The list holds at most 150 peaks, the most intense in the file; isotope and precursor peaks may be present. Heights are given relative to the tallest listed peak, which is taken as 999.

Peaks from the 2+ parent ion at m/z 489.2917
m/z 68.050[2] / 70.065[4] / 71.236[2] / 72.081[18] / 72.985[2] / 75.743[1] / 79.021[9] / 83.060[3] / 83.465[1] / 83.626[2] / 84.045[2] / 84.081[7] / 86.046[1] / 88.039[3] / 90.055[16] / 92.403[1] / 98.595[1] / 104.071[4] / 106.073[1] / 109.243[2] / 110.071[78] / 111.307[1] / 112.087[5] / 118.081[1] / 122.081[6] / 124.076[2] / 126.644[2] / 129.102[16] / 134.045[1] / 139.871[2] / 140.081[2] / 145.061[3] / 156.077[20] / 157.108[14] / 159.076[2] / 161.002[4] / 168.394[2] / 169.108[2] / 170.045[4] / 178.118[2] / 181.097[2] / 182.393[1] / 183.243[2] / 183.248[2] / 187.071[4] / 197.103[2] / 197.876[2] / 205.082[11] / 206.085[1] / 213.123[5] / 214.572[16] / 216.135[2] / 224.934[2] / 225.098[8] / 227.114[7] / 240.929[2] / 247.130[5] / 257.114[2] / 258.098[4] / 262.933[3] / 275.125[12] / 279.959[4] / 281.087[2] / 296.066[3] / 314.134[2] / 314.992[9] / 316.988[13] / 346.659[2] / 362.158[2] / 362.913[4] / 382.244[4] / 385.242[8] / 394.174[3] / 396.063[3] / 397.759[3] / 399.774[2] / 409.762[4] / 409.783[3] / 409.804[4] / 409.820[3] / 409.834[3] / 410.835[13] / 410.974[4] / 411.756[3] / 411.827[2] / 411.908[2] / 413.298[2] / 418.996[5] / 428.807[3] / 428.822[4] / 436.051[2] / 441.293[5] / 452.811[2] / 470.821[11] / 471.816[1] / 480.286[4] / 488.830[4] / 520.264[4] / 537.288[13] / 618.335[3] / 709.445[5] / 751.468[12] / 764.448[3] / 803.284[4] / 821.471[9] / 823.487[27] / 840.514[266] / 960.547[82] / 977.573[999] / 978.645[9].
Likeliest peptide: RGKVPGRAH
Estimated confidence: 90%
Other contenders: none found
Molecular formula: C41H72N18O10
Precursor error: +1.0 ppm
Bond coverage: 5 of 8
Source protein: Phosphatidylglycerophosphatase and protein-tyrosine phosphatase 1 (PTPMT1, Q8WUK0)
Fragment assignments:
| m/z | ion |
|---|---|
| 70.065 | Imm-P |
| 72.081 | Imm-V |
| 84.081 | Imm-K-NH3 |
| 110.071 | Imm-H |
| 112.087 | Imm-R-NH3 |
| 156.077 | y1 |
| 197.103 | b2-NH3 |
| 227.114 | y2 |
| 411.756 | b8++ |
| 413.298 | a4 |
| 441.293 | b4 |
| 480.286 | precursor-H2O++ |
| 520.264 | y5-NH3 |
| 537.288 | y5 |
| 751.468 | b7 |
| 764.448 | y7 |
| 821.471 | y8 |
| 977.573 | precursor |

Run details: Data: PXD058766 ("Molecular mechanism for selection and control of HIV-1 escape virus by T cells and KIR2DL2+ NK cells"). Species in the dataset: Homo sapiens and Human immunodeficiency virus 1. The study examines how HLA-C*12:02-restricted CD8+ T cells select an HIV-1 Pol escape mutant (PolV472A) and how KIR2DL2+ NK cells recognise cells infected with it. HLA class I immunopeptidomes were profiled from CD4.221-C*12:02 cells infected with wild-type NL4-3 or the PolV472A mutant virus, each sample split into odd and even HPLC fraction pools. Conditions of this sample: strain: CD4.221-C*12:02; material: B lymphoblastoid cells; treatment: HIV-1 NL4-3 PolV472A infection; genotype: virus Pol V472A mutant; time: 3 days post infection; extract: HLA class I peptides (W6/32 immunoprecipitation); fraction: even fraction pool. The experiment did not involve protease digestion of the sample. The measurements were made on Q Exactive HF.